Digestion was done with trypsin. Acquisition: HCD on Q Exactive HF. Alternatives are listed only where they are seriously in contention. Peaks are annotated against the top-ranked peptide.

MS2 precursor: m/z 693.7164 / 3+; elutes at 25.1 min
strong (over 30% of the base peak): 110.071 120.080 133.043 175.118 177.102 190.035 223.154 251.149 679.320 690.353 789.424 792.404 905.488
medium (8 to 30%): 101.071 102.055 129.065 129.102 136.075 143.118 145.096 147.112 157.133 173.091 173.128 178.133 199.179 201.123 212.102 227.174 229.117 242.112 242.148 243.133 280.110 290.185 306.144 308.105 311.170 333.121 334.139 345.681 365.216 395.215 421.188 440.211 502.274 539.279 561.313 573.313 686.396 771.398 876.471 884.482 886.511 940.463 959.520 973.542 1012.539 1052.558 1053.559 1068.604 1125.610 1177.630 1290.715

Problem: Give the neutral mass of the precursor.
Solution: That works out to 2078.127 Da: (m/z − 1.00728) × 3.

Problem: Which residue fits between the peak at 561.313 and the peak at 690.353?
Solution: Gap of 129.040 observed, consistent with residue mass 129.043 for glutamate (E).

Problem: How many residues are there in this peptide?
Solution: Residue count: 19.

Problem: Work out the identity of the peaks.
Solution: immonium E at 102.06, immonium H at 110.07, immonium F at 120.08, y1-H2O at 129.10, y1 at 147.11, y2-NH3 at 201.12, a2 at 223.15, b2 at 251.15, int PNV at 311.17, b6++ at 345.68, y3 at 365.22, b7++ at 395.22, int PNVE at 440.21, y4 at 502.27, int PNVEV at 539.28, b5 at 561.31, y5 at 573.31, y6 at 686.40, b6 at 690.35, b7 at 789.42, y8 at 886.51, b9 at 959.52, y9 at 973.54, y11 at 1177.63, y12 at 1290.72

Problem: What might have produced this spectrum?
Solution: HLPNVEVIGFSSLLAHFAK (0.99)

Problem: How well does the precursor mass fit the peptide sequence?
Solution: The error is -1.9 ppm relative to the theoretical m/z of 693.7177.

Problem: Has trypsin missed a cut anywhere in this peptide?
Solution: Missed sites: 0.